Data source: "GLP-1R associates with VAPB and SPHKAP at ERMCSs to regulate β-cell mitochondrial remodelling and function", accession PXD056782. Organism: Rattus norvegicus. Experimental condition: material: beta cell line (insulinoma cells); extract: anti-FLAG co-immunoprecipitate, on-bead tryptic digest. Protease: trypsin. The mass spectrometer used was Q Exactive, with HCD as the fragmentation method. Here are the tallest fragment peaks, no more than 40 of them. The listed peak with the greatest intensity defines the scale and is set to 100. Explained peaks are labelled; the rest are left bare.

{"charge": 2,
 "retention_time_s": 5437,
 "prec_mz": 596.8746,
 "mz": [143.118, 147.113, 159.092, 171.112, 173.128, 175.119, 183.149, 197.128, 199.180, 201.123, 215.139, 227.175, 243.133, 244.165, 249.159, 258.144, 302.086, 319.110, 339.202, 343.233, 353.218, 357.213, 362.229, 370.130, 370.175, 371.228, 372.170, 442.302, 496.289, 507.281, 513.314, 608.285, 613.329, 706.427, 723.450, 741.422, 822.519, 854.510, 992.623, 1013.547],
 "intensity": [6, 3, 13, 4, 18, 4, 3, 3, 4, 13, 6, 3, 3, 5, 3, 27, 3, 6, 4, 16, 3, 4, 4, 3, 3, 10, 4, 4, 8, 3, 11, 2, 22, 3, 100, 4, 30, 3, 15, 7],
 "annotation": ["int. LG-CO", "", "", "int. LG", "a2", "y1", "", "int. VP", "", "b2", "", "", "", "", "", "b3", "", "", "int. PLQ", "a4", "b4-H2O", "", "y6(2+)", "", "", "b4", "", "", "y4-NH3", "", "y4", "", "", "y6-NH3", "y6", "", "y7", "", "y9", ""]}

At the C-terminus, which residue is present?
Arginine (R)

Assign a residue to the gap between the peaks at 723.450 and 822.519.
Difference 99.069, in line with valine (V) (residue mass 99.068).

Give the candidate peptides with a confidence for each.
SLGIVPLPLQR
How sure: high

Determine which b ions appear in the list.
b2, b3 and b4.